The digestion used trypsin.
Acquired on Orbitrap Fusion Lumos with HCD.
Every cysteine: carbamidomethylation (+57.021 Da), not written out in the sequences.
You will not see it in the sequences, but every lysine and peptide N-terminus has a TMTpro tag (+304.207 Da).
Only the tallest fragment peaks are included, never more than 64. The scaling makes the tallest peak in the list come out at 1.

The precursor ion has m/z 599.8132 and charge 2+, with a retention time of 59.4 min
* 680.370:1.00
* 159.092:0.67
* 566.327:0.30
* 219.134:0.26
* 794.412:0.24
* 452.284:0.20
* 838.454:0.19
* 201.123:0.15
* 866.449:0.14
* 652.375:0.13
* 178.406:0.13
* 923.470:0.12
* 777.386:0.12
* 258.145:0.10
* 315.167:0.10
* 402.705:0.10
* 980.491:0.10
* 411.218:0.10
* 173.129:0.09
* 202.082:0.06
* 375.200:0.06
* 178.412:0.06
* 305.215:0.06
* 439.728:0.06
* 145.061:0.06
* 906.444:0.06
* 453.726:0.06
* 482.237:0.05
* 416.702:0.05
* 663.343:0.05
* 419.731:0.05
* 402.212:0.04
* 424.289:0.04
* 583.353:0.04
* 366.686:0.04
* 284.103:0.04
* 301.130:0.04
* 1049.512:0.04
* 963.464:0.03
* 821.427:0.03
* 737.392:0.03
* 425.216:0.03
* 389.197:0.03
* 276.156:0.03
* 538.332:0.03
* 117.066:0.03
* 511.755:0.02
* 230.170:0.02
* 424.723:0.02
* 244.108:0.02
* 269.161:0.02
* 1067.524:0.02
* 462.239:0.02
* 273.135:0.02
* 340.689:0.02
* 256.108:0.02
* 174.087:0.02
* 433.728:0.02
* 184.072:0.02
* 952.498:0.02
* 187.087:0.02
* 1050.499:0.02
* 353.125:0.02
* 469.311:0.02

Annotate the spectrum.
219.134 (y2 +SL); 276.156 (y3 +G); 452.284 (b1 +F); 566.327 (b2 +N); 680.370 (b3 +N); 866.449 (b4 +W); 923.470 (b5 +G); 980.491 (b6 +G); 1067.524 (b7 +S); 201.123 (y2-H2O); 258.145 (y3-H2O); 315.167 (y4-H2O); 663.343 (b3-NH3); 906.444 (b5-NH3); 963.464 (b6-NH3); 1049.512 (b7-H2O); 1050.499 (b7-NH3); 424.289 (a1); 538.332 (a2); 652.375 (a3); 838.454 (a4); 952.498 (a6); 117.066 (internal-GS-CO); 145.061 (internal-GS); 184.072 (internal-GGS-H2O); 202.082 (internal-GGS); 244.108 (internal-WG); 273.135 (internal-NW-CO); 301.130 (internal-NW); 159.092 (W immonium); 305.215 (whole tag)

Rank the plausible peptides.
FNNWGGSL (prob. 99%)

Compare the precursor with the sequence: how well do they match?
Computed m/z 599.8124, giving +1.3 ppm error.

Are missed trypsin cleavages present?
None were missed.

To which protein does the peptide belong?
Trifunctional enzyme subunit beta, mitochondrial (HADHB, P55084), residues 417 to 424.